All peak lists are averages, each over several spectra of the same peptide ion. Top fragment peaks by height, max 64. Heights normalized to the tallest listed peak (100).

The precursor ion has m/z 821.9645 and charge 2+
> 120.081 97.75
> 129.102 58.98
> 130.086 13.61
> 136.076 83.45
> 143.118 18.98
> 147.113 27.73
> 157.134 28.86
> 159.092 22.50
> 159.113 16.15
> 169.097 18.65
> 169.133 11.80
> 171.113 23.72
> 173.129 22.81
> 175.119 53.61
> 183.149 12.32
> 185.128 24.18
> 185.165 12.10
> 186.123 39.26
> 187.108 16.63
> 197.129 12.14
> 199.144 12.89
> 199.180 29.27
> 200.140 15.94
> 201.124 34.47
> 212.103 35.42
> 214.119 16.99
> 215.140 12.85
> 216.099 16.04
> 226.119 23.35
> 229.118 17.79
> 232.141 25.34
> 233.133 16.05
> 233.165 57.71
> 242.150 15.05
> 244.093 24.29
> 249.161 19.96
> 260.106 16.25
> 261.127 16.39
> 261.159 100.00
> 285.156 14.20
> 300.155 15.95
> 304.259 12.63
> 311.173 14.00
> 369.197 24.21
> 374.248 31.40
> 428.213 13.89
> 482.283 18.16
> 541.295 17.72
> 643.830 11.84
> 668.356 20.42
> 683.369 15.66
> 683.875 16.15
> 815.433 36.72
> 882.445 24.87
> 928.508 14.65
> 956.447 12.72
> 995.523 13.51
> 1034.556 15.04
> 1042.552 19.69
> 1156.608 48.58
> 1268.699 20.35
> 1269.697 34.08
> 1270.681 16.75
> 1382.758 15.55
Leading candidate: FLLINNLFWLHGR [high, 99%]
PTMs: none
Order taken from the database: F1-L2
Fragment annotation:
175.119  y1
232.141  y2
369.197  y3
482.283  y4
668.356  y5
815.433  y6
928.508  y7
1042.552  y8
1156.608  y9
1269.697  y10
1382.758  y11
261.159  b2
374.248  b3
683.369  y11-NH3^2
233.165  a2
120.081  imm. F
159.092  imm. W
683.875  y11-NH3^2 isotope
1270.681  y10 isotope

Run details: Sample source (organism): Escherichia coli. The experiment used HCD for fragmentation.